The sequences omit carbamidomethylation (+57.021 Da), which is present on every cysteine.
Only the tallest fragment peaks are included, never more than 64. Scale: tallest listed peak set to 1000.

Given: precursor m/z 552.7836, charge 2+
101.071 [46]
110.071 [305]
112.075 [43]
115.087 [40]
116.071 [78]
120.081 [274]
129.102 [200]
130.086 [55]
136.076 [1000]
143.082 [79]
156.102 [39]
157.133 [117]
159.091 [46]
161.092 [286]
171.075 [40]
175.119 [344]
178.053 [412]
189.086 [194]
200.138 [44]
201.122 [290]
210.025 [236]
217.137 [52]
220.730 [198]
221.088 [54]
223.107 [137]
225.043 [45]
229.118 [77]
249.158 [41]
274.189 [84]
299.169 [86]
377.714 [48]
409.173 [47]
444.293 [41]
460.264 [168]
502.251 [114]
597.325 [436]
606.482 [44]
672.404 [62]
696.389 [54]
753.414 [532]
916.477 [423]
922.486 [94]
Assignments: {"175.119": "y1 +R", "274.189": "y2 +V", "460.264": "y3 +W", "597.325": "y4 +H", "299.169": "y4++", "696.389": "y5 +V", "753.414": "y6 +G", "916.477": "y7 +Y", "502.251": "y8++ +S", "189.086": "b2 +TS", "409.173": "b4 +YG", "171.075": "b2-H2O", "161.092": "a2", "110.071": "Imm-H", "136.076": "Imm-Y", "159.091": "Imm-W"}
Sequence: TSYGVHWVR
P(correct): 0.99
Alternative assignments: nothing close
Mods: none
Calculated monoisotopic mass: 1103.5512 Da
Precursor error: +1.3 ppm
Cleavages seen: 8 of 8
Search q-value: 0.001
Observed mass: 1103.553 Da
Peptide ends: one end was not made by the enzyme
Stretches of unproven order: none

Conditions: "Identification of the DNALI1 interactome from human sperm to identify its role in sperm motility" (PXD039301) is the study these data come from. The sample under study is from Homo sapiens. The study asks which proteins interact with the inner dynein arm light intermediate chain DNALI1 in human sperm, to explain its role in sperm motility and asthenospermia. DNALI1 was immunoprecipitated from sperm of fertile men and compared with IgG control pull-downs, in triplicate. Conditions of this sample: material: sperm; treatment: IgG control immunoprecipitation; extract: immunoprecipitate, in-gel digest. Peptides were generated by digestion with trypsin. Data acquired on Orbitrap Fusion. Where isotope peaks gave a fragment's charge, it was converted to its singly charged m/z.